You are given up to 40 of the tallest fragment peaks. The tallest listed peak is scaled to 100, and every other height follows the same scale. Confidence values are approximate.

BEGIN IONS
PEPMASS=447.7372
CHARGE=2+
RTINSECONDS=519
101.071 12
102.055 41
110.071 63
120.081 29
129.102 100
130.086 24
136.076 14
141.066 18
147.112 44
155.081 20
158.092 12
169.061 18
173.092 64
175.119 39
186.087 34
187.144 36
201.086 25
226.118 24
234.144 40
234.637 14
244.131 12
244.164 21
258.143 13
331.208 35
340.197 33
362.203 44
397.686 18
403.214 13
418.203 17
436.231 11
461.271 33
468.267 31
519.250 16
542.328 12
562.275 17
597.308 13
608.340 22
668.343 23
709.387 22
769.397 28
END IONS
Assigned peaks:
y1-H2O	129.102
y1	147.112
y3	362.203
b2	186.087
y4	461.271
Imm-F	120.081
y1-NH3	130.086
y5	608.340
y6	709.387
b2-NH3	169.061
y2-NH3	258.143
y7-H2O^2	403.214
Imm-Q	101.071
a2	158.092
ID: ANTFVSQK
Assignment confidence: confident, 99%
Other contenders: n/a
Chemical formula: C39H63N11O13; Theoretical neutral mass: 893.4607 Da; Cleavages seen: 5 of 7; Neutral mass: 893.460 Da; Residues whose order the peaks leave open: A1-N2, S6-Q7

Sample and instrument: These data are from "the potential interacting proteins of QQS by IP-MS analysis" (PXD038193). The specimen is from Arabidopsis thaliana. Experimental condition: material: anthers; time: flower stage 12-15; genotype: wild type; extract: anti-FLAG immunoprecipitation. Peptides were generated by digestion with trypsin. The instrument in this experiment was LTQ; ions were fragmented by HCD.